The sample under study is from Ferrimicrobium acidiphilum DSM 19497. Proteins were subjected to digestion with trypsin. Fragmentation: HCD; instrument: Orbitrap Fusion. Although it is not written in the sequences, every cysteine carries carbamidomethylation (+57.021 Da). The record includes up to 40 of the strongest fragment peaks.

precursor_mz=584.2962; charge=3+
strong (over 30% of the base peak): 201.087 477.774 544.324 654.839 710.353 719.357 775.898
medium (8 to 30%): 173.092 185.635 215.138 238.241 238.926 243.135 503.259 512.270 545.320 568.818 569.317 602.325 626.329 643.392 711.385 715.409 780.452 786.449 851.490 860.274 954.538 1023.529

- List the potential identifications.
  AEIEGDIGDAHVGLQAR (99%)

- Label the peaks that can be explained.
  y13(2+) 654.839
y14(2+) 719.357
y15(2+) 775.898
b2 201.087
y5 544.324
y14-H2O(2+) 710.353
y10 1023.529
y6 643.392
a2 173.092
y7 780.452
y11(2+) 13C 569.317
y8 851.490
y10(2+) 512.270
y11(2+) 568.818
y10-H2O(2+) 503.259
y12(2+) 626.329
internal-EI 243.135
internal-EI-CO 215.138

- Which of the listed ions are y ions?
  y5, y6, y7, y8, y10, y11, y12, y13, y14 and y15.

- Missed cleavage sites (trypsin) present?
  The peptide contains none.